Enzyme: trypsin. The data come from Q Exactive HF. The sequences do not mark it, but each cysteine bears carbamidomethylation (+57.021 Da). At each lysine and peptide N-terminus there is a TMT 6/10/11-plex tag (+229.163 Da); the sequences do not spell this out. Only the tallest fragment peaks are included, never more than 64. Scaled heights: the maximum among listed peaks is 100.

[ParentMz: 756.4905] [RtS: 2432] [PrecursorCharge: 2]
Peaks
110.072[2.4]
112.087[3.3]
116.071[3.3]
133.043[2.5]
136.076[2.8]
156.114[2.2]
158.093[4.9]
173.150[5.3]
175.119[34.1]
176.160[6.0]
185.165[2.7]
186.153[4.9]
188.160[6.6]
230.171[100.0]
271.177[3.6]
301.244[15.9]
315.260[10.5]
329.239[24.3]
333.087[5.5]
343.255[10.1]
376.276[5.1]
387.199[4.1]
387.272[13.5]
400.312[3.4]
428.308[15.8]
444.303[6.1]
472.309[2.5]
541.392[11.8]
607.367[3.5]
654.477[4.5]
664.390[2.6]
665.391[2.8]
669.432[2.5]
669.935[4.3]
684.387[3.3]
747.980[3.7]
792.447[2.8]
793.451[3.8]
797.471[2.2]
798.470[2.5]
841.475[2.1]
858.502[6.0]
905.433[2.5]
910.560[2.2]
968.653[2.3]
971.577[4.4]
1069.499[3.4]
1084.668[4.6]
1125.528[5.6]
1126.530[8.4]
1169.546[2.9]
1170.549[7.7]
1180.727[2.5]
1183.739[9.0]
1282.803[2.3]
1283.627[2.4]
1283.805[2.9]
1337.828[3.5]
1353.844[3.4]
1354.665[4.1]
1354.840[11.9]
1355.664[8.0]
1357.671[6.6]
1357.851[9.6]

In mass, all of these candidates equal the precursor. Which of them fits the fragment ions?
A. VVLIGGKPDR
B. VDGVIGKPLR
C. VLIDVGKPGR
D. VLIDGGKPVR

Answer: A
Tally of matched b and y ions: 11 for A, 4 for B, 4 for C and 4 for D.

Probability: 99%
Annotation: y1 at 175.119, y3 at 387.199, y6 at 858.502, y7 at 971.577, y8 at 1084.668, y9 at 1183.739, b1 at 329.239, b2 at 428.308, b3 at 541.392, b4 at 654.477, b9(2+) at 669.432, y1-NH3 at 158.093, y6-NH3 at 841.475, a1 at 301.244, a2 at 400.312, prec-NH3(2+) at 747.980, int(GGK) at 472.309, imm(R-NH3) at 112.087, intact tag at 230.171
Apparently also in the isolation window: ITYGQCGDVLR (2+, m/z 755.90): y3 at 387.272, b2 at 444.303, b3 at 607.367, b4 at 664.390, b5 at 792.447